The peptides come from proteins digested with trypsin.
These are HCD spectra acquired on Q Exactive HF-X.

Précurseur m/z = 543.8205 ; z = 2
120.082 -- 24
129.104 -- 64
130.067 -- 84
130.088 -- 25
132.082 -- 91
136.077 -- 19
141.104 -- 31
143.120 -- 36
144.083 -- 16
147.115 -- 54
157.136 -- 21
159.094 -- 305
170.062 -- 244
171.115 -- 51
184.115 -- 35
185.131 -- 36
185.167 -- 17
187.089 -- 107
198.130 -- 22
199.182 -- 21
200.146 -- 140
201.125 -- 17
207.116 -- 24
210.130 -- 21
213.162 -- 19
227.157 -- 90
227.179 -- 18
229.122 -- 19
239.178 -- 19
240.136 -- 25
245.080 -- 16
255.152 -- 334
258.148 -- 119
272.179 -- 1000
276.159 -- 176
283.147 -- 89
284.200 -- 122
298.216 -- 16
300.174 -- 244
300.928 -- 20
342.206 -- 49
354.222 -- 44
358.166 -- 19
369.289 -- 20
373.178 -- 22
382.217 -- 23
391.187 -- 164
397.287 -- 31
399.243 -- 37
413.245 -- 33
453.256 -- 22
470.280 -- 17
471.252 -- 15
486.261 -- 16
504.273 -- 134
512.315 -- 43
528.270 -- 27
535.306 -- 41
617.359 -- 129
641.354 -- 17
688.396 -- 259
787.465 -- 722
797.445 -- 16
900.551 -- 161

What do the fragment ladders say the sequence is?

Given a precursor m/z of 543.8205 and a charge of 2+, the neutral mass equals 1085.626 Da.

The y series is read from the C-terminus and starts from water plus a proton (19.018):
y1 147.115: +128.097 = K
y2 276.159: +129.044 = E
y3 391.187: +115.028 = D
y4 504.273: +113.086 = L/I
y5 617.359: +113.086 = L/I
y6 688.396: +71.037 = A
y7 787.465: +99.069 = V
y8 900.551: +113.086 = L/I
MH+ exceeds the last y ion by 186.08, corresponding to W

Beginning at a proton (1.007), read the b ions from the N-terminus:
b2 300.174: +299.167 = a gap, perhaps L/I + W
b3 399.243: +99.069 = V
b4 470.280: +71.037 = A

The matched peptide is WIVALLDEK, calculated mass 1085.612 Da. The masses do not tell L from I, so that choice is not read from the ladders.

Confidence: 99%
Identified fragments: 129.104 (y1-H2O) | 130.088 (y1-NH3) | 143.120 (VA-CO internal) | 147.115 (y1) | 157.136 (AL-CO internal) | 159.094 (imm(W)) | 171.115 (VA internal) | 185.131 (AL internal) | 185.167 (IV-CO internal) | 199.182 (LL-CO internal) | 201.125 (LD-CO internal) | 213.162 (IV internal) | 227.179 (LL internal) | 229.122 (LD internal) | 245.080 (DE internal) | 258.148 (y2-H2O) | 272.179 (a2) | 276.159 (y2) | 284.200 (IVA internal) | 298.216 (ALL internal) | 300.174 (b2) | 342.206 (LLD internal) | 358.166 (LDE internal) | 373.178 (y3-H2O) | 391.187 (y3) | 397.287 (IVAL internal) | 399.243 (b3) | 413.245 (ALLD internal) | 470.280 (b4) | 471.252 (LLDE internal) | 486.261 (y4-H2O) | 504.273 (y4) | 535.306 (prec-NH3²⁺) | 617.359 (y5) | 688.396 (y6) | 787.465 (y7) | 900.551 (y8)